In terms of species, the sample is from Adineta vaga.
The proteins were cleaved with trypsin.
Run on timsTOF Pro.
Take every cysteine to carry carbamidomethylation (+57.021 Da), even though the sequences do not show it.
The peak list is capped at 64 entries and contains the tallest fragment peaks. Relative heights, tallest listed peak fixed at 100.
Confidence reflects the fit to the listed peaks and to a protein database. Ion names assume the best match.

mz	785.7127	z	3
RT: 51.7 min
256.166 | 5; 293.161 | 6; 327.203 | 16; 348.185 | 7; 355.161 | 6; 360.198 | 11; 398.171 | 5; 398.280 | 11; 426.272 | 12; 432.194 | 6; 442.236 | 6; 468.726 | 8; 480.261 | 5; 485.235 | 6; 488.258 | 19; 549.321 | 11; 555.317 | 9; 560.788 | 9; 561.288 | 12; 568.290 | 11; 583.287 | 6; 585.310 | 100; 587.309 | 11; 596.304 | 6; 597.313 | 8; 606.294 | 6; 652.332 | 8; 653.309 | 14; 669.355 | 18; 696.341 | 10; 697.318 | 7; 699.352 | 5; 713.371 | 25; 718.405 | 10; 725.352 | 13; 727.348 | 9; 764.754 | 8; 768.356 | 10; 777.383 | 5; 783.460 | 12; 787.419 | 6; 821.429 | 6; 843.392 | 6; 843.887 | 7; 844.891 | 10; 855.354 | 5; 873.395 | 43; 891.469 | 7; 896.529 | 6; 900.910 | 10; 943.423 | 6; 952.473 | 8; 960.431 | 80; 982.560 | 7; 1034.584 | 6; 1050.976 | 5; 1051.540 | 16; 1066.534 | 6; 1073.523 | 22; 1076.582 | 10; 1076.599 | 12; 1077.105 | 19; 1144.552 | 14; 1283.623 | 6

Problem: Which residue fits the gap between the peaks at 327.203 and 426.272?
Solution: The two peaks differ by 99.069; this matches valine (V), residue mass 99.068.

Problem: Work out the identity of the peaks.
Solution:
585.31  y5
960.43  y8
873.40  y7
713.37  y6
1073.52  y9
488.26  y4
669.36  b7
1051.54  b11
327.20  b4
1144.55  y10
426.27  b5
568.29  y5-NH3
360.20  y3
900.91  y16++
696.34  y6-NH3
555.32  b6
952.47  b10
652.33  b7-NH3
843.89  y15++
432.19  int. CAIS
293.16  y5++
256.17  b3

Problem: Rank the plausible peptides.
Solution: AIAAVENPADVCAISCQPQGQR (almost certain)

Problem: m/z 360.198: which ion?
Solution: The identity of the m/z 360.198 peak is y3: the last 3 residues (GQR), charge 1+.

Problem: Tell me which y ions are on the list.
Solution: y3, y4, y5, y6, y7, y8, y9, y10, y15 and y16.